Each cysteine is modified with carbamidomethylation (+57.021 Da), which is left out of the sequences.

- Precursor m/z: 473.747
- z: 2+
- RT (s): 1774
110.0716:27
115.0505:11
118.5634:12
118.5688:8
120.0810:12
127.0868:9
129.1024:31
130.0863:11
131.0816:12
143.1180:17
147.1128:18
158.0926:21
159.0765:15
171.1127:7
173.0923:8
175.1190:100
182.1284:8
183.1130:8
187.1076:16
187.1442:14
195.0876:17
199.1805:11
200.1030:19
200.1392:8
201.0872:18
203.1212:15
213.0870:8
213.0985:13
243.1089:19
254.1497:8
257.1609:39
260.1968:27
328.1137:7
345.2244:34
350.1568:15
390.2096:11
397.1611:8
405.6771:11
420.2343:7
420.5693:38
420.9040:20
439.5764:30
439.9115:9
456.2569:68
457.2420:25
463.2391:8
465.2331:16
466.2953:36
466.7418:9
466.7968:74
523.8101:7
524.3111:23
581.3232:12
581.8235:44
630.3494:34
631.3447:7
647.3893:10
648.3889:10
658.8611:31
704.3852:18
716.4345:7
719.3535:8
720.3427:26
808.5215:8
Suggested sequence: [Carbamyl]-AQIQIHGH (confidence 40%)
Observed mass: 945.479 Da
Fragment annotation: y2 = 213.0985 | y3 = 350.1568 | y4 = 463.2391 | y6 = 704.3852 | b1 = 115.0505 | b2 = 243.1089 | y2-18 = 195.0876 | p-17(2+) = 465.2331 | imm(H) = 110.0716

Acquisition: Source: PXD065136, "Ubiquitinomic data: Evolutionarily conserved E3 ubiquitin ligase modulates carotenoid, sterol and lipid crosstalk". Sampled organism(s): Phaffia rhodozyma. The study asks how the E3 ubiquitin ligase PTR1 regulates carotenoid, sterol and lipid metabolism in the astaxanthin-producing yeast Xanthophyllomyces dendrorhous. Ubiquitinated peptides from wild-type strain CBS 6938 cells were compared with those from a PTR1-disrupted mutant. The sample: strain: CBS 6938; genotype: wild type; material: cells; time: 12 h culture; extract: K-ε-GG ubiquitin remnant peptide enrichment. Protein digestion was performed with trypsin. Acquisition details: instrument Q Exactive HF-X, fragmentation HCD.